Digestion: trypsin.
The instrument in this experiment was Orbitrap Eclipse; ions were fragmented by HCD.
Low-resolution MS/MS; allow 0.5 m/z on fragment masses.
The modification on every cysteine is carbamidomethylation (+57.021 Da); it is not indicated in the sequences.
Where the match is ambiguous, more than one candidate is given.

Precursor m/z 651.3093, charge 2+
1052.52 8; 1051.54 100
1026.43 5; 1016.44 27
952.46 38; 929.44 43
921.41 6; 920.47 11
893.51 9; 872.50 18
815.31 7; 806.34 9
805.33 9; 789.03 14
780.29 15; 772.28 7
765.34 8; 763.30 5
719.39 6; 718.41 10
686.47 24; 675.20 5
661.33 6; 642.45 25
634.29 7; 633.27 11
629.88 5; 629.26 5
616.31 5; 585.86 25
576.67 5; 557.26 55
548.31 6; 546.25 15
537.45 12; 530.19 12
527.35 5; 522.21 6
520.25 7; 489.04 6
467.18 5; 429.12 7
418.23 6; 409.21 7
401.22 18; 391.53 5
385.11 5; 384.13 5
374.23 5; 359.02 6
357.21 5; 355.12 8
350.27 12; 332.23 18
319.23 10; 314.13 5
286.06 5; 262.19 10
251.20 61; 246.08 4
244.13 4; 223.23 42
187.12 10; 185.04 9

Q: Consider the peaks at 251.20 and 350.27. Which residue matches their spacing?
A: With a residue mass of 99.07, valine (V) matches the gap of 99.07.

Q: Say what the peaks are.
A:
y9+	1051.54
b2+	251.20
a2+	223.23
y8+	952.46
precursor-H2O++	642.45
b3-H2O+	332.23
y6+	780.29
b3+	350.27
y4+	537.45
b6-NH3+	633.27
y2+	262.19
b8+	893.51
b7+	765.34
y9+ isotope	1052.52
y4-NH3+	520.25
y3+	409.21
b5+	522.21
y6-NH3+	763.30
y2-H2O+	244.13

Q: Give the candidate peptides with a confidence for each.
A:
1. HLVGDQDQFDK (very high, 99%)

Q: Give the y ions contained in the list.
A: y2, y3, y4, y6, y8 and y9.

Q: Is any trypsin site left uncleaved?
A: There are none.

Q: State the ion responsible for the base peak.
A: m/z 1051.54 is due to y9+, that is, the last 9 residues (VGDQDQFDK), charge 1+.

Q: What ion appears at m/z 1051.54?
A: m/z 1051.54: y9+, the last 9 residues (VGDQDQFDK), charge 1+.